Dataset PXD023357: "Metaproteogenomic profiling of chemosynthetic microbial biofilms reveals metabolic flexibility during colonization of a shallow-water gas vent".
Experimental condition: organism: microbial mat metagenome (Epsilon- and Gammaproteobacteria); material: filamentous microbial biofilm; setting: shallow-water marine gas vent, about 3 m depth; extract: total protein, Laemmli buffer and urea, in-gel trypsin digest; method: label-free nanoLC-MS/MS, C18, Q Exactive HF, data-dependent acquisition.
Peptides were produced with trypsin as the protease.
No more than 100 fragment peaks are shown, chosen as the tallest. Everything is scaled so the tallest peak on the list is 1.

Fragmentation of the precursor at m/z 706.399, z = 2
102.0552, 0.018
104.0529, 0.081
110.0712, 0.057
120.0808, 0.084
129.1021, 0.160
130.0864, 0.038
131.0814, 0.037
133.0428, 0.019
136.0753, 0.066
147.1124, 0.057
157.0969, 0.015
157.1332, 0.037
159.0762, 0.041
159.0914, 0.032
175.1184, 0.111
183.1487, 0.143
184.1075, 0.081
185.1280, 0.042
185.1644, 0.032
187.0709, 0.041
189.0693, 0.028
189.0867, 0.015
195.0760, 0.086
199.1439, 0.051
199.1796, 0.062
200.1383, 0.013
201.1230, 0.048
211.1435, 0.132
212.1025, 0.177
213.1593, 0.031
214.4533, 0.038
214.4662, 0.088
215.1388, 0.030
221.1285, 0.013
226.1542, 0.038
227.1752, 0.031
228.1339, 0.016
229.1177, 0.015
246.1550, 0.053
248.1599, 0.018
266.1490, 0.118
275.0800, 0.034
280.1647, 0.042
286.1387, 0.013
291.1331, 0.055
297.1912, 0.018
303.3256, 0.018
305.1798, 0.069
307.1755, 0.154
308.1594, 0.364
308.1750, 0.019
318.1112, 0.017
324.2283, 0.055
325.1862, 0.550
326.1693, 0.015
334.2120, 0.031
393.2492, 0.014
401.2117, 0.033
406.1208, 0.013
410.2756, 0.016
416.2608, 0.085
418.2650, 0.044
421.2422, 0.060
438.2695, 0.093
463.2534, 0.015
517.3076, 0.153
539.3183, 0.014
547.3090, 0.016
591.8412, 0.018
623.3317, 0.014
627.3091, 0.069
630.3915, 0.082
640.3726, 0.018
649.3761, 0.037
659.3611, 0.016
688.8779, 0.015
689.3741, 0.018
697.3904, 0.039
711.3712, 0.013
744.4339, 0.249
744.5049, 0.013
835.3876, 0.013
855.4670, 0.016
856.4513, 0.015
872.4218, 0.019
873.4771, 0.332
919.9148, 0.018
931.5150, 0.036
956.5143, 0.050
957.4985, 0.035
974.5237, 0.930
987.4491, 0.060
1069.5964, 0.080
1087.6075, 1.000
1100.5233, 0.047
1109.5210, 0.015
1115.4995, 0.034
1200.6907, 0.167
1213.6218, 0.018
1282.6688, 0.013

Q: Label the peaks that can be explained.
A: y10 1087.6075 | y9 974.5237 | b3 325.1862 | b3-NH3 308.1594 | y8 873.4771 | y7 744.4339 | b2 212.1025 | y11 1200.6907 | b3-H2O 307.1755 | y5 517.3076 | internal PI-CO 183.1487 | internal PI 211.1435 | y1 175.1184 | b4 438.2695 | b2-NH3 195.0760 | y4 416.2608 | y6 630.3915 | a2 184.1075 | y10-H2O 1069.5964 | internal IL-CO 199.1796 | b4-NH3 421.2422 | internal PIL 324.2283 | y2 246.1550 | y9-H2O 956.5143 | internal LA 185.1280 | internal TG 159.0762 | parent-H2O 2+ 697.3904 | y12 2+ 649.3761 | internal TG-CO 131.0814 | internal LA-CO 157.1332 | y9-NH3 957.4985 | internal IL 227.1752 | internal LT 215.1388 | y11-H2O 2+ 591.8412 | y12-H2O 2+ 640.3726 | a3 297.1912 | imm E 102.0552 | a4 410.2756 | internal NI 228.1339 | y8-H2O 855.4670 | y8-NH3 856.4513 | b5 539.3183 | internal NI-CO 200.1383

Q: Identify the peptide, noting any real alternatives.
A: NPILTENITGLAR (0.99)

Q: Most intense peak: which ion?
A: m/z: 1087.6075 | Ion: y10 | Description: the last 10 residues (LTENITGLAR), charge 1+

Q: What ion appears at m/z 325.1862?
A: The identity of the m/z 325.1862 peak is b3: the first 3 residues (NPI), charge 1+.

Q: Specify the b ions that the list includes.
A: b2, b3, b4 and b5.